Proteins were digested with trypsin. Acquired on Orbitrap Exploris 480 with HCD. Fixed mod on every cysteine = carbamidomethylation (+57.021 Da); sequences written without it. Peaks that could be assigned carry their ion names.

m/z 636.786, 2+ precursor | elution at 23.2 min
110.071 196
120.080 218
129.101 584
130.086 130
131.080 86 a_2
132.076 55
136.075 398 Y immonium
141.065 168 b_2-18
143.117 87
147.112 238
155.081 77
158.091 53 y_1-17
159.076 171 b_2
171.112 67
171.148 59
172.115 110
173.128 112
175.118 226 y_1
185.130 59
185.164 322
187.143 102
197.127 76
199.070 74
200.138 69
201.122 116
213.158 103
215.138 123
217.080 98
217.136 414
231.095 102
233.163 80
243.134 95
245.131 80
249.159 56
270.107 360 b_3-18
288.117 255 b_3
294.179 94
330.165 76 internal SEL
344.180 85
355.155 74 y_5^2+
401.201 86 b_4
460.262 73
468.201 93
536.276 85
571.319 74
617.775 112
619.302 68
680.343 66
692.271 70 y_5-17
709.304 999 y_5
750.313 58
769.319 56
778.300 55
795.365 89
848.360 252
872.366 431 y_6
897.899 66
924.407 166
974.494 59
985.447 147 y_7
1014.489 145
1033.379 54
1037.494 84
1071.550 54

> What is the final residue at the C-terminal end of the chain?
Arginine [R].

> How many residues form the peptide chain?
The peptide is 10 residues long.

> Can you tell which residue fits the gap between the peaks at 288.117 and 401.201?
With a residue mass of 113.084, leucine or isoleucine (L/I) matches the gap of 113.084.

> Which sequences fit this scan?
- ASELYPNCYR (confidence 99%)